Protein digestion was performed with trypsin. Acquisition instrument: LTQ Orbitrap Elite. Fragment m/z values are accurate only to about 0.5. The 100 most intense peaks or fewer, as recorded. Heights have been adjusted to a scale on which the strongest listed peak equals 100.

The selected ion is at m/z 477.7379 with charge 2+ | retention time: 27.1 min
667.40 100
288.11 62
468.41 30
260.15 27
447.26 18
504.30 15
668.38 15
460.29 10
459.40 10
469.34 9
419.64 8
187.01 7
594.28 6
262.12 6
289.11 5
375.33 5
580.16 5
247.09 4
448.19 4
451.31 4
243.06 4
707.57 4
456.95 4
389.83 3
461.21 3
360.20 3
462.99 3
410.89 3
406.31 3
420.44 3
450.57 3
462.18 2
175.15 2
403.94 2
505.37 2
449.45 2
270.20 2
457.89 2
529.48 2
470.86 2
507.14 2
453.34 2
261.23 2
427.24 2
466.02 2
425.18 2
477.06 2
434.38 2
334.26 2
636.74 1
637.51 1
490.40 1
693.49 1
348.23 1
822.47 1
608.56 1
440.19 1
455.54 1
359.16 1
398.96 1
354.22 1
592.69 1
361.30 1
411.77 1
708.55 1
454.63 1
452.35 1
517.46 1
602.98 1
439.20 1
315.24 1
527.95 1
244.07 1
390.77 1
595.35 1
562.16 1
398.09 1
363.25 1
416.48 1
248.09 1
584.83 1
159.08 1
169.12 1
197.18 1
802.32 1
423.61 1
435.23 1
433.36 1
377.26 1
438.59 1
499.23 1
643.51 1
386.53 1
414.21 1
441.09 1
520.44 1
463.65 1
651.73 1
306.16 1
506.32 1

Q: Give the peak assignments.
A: 175.15 y1 | 260.15 a2 | 262.12 y2 | 288.11 b2 | 375.33 y3 | 451.31 b3 | 452.35 b3 iso1 | 468.41 prec-18^2 | 504.30 y4 | 505.37 y4 iso1 | 580.16 b4 | 667.40 y5 | 668.38 y5 iso1

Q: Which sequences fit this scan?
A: TWYEISR (confidence 99%)

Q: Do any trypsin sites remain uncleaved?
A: Zero.

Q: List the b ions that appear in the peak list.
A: b2, b3 and b4.

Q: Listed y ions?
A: y1, y2, y3, y4 and y5.